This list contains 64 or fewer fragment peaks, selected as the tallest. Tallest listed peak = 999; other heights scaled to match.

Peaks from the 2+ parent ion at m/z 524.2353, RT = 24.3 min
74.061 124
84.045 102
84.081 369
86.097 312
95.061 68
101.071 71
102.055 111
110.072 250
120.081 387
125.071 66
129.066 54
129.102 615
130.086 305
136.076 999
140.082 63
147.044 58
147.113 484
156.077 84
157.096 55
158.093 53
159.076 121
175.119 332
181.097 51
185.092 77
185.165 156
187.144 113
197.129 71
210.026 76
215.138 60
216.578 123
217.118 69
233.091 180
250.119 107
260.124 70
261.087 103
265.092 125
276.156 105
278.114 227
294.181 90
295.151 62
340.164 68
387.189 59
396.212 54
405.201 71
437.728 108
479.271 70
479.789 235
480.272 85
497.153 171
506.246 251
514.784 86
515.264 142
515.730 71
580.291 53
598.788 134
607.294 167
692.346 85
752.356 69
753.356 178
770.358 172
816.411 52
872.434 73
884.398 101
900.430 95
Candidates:
#1 YNYTTEEK (confidence 99%)
Modified residues: none
Calculated monoisotopic mass: 1046.4557 Da
Mass error: +0.4 ppm
Intensity explained: 47%
Bonds covered: 7 of 7
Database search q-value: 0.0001
Protein: Cytoplasmic FMR1-interacting protein 1 (Cyfip1, Q7TMB8)
Residues: 441-448
Organism: Mus musculus
Measured neutral mass: 1046.456 Da
Residues the ladder does not order: none
Ions assigned: 74.061 imm T, 84.045 imm E-H2O, 84.081 imm K-NH3, 102.055 imm E, 129.102 y1-H2O, 130.086 y1-NH3, 136.076 imm Y, 147.113 y1, 250.119 a2, 261.087 b2-NH3, 276.156 y2, 278.114 b2, 387.189 y3-H2O, 405.201 y3, 506.246 y4, 607.294 y5, 770.358 y6, 884.398 y7

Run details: Origin (species): Mus musculus. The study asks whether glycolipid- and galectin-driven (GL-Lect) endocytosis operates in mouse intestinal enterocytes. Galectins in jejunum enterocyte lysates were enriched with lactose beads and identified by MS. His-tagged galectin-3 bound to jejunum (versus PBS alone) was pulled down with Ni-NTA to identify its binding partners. Digestion: trypsin. Peptides were fragmented with HCD.